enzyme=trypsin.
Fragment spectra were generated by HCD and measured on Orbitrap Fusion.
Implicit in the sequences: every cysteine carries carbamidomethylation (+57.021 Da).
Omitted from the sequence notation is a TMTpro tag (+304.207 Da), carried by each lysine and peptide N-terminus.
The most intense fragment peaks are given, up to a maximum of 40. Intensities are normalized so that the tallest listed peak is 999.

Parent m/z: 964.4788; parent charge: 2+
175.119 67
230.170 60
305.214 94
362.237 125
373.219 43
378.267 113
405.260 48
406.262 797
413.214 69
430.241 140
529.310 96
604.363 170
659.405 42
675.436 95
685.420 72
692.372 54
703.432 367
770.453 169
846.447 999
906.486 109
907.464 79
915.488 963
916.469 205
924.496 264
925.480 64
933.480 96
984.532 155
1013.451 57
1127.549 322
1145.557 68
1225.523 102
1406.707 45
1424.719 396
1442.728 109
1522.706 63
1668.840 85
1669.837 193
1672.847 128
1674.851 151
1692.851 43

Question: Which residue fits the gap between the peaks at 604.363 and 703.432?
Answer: The step is 99.069; valine (V) has residue mass 99.068 and matches it.

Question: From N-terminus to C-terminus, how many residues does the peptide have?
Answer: Its length is 15 residues.

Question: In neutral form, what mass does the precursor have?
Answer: 1926.943 Da. Working: subtract the proton mass 1.00728 from the m/z, then multiply by 2.

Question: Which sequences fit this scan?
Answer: TPTVPDS(+79.97)PGYVGPTR
Confidence in the match: almost certain

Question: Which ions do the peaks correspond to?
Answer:
175.119	y1
373.219	y3
430.241	y4
529.310	y5
692.372	y6
846.447	y8
1013.451	y9
1225.523	y11
1522.706	y14
406.262	b1
604.363	b3
703.432	b4
413.214	y4-NH3
1127.549	y11-H3PO4
1424.719	y14-H3PO4
685.420	b4-H2O
984.532	b7-H3PO4
378.267	a1
675.436	a4
915.488	precursor-H3PO4²⁺
305.214	whole tag

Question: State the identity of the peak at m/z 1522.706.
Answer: Ion: y14. m/z: 1522.706. Corresponds to the last 14 residues (PTVPDSPGYVGPTR), charge 1+.

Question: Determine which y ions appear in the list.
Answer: y1, y3, y4, y5, y6, y8, y9, y11 and y14.